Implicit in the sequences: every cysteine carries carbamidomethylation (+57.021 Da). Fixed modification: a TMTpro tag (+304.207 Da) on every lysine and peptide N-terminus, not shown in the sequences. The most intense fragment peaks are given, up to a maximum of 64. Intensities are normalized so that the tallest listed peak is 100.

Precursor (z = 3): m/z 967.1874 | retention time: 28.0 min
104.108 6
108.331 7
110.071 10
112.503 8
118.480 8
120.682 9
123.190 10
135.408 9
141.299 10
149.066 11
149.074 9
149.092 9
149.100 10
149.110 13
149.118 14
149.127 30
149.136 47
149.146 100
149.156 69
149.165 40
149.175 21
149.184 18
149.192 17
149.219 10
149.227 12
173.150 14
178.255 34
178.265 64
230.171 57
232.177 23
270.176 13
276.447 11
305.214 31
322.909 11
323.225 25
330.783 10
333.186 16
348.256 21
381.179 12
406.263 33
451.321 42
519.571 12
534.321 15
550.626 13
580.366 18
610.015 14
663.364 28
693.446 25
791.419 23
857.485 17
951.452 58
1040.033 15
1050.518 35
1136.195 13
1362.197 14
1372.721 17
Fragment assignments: H immonium (110.07), intact tag (305.21), b1 (406.26), y1 (451.32), b2 (534.32), y2 (580.37), b3 (663.36), y3 (693.45), b4 (791.42), b5 (951.45), b6 (1050.52)
Hits: {"TQEQCVHNETKNELEK": "99%"}
Elemental formula: C104[13C]21H206N28[15N]6O41S | Monoisotopic mass: 2898.5327 Da | Backbone bonds with an ion: 9 of 15 | Residues the ladder does not order: H7-E13

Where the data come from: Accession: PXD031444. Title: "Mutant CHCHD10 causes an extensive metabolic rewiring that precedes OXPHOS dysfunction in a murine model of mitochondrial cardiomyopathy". The sample was prepared from Mus musculus. Proteins were subjected to digestion with trypsin. Fragment spectra were generated by HCD and measured on Orbitrap Fusion Lumos.